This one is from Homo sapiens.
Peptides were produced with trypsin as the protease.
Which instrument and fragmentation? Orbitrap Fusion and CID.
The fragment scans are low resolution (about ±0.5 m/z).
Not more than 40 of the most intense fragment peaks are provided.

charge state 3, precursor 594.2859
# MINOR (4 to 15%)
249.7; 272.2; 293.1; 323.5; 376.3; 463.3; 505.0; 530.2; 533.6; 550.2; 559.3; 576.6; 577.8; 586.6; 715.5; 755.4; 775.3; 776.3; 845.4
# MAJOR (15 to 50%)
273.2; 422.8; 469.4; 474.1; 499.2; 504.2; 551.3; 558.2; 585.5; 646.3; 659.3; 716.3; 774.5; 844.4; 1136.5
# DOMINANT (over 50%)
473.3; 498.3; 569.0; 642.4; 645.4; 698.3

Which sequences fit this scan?
[+229.1629]-MPEQEYEFPEPR 0.99

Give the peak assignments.
569.0 b7++ | 498.3 y4+ | 642.4 b8++ | 645.4 y5+ | 504.2 b6++ | 774.5 y6+ | 844.4 b5+ | 422.8 b5++ | 646.3 y5+ 13C | 469.4 y7++ | 499.2 y4+ 13C | 1136.5 b7+ | 272.2 y2+ | 249.7 y4++ | 755.4 b10++ | 323.5 y5++ | 845.4 b5+ 13C | 775.3 y6+ 13C | 715.5 b4+

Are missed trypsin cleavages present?
None were missed.